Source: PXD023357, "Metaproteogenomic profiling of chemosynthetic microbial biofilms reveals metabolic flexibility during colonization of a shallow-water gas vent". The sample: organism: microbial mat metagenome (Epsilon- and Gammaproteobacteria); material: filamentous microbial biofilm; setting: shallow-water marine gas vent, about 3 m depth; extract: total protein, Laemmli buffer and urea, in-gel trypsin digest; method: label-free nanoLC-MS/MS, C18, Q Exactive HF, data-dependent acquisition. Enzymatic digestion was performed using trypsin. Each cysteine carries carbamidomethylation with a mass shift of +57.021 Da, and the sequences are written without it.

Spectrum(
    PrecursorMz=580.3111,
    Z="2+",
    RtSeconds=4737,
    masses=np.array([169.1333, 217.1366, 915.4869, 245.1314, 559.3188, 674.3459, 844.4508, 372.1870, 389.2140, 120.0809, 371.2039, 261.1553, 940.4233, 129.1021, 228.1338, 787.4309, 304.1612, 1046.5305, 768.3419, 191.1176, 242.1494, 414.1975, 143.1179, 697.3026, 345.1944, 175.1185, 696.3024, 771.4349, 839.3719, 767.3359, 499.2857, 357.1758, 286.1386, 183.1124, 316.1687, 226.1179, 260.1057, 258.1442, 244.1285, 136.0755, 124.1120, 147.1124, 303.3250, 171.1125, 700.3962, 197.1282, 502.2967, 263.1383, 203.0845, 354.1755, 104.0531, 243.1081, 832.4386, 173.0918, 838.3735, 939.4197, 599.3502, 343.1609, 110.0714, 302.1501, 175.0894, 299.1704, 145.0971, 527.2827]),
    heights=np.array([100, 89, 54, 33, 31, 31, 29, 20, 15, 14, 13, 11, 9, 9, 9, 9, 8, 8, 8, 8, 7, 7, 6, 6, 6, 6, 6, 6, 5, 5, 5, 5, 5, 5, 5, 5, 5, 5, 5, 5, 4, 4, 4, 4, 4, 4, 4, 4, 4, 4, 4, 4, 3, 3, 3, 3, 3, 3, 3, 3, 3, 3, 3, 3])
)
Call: LMAGLDGIQNK
Assignment confidence: 0.99
Mods: none
Precursor mass error: +0.8 ppm
Order not fixed by the main ion series: none
Assigned peaks:
ion	m/z
imm M	104.0531
y1-H2O	129.1021
int. GL-CO	143.1179
y1	147.1124
int. GL	171.1125
int. MA-CO	175.0894
int. MA	203.0845
a2	217.1366
int. IQ	242.1494
int. QN	243.1081
y2-NH3	244.1285
b2	245.1314
int. MAG	260.1057
y2	261.1553
int. GLD	286.1386
int. GIQ	299.1704
b3	316.1687
int. GLDG	343.1609
int. AGLD	357.1758
y3-H2O	371.2039
y3-NH3	372.1870
y3	389.2140
int. DGIQ	414.1975
y4	502.2967
y5	559.3188
y6	674.3459
y7	787.4309
y8	844.4508
y9	915.4869
y10	1046.5305